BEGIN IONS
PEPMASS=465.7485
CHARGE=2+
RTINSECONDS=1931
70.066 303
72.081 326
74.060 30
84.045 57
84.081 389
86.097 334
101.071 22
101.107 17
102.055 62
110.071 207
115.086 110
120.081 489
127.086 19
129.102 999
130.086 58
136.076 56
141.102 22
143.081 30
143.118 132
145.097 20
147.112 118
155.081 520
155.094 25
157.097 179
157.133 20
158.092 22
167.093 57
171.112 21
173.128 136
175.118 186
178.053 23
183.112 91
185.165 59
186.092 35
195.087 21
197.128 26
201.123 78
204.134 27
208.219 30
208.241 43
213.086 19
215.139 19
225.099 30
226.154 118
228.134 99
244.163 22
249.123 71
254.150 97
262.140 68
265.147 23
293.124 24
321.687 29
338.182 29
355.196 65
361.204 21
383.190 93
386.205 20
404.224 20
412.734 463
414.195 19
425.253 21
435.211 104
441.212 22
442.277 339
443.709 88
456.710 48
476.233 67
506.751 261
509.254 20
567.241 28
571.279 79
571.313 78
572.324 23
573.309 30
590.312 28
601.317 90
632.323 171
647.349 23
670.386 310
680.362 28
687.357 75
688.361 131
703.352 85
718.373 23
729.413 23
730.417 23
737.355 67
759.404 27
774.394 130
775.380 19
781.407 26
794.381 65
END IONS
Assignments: [(147.112, "y1"), (262.140, "y2"), (361.204, "y3"), (476.233, "y4"), (632.323, "y6"), (703.352, "y7"), (774.394, "y8"), (157.097, "b2"), (228.134, "b3"), (130.086, "y1-17"), (338.182, "b5-18"), (129.102, "a2"), (72.081, "Imm-V"), (84.081, "Imm-K-17"), (101.107, "Imm-K")]
Potential peptides:
* GVAAGVDVDK, probability 99%
Modified residues: none; Precursor mass error: +0.7 ppm; Bonds covered: 7 of 9; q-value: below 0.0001; Protein: Non-ribosomal peptide synthetase (RAM_32020, A0A9R0P1Z2); Location: 1080-1089; Species: Amycolatopsis mediterranei; Precursor neutral mass: 929.482 Da

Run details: The sample was prepared from Amycolatopsis mediterranei S699. Proteome profiling compares wild type Amycolatopsis mediterranei S699 with the mutant DCO#34, which produces 24-desmethylrifamycin B, at 42 h and 96 h of growth to study how rifamycin and its analog are made. A strain that does not produce the analog serves as negative control. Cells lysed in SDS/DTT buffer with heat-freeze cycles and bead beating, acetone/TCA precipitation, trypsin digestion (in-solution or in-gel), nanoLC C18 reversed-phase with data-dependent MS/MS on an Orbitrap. Experimental condition: material: cells. Digestion: trypsin. Instrument used: Q Exactive.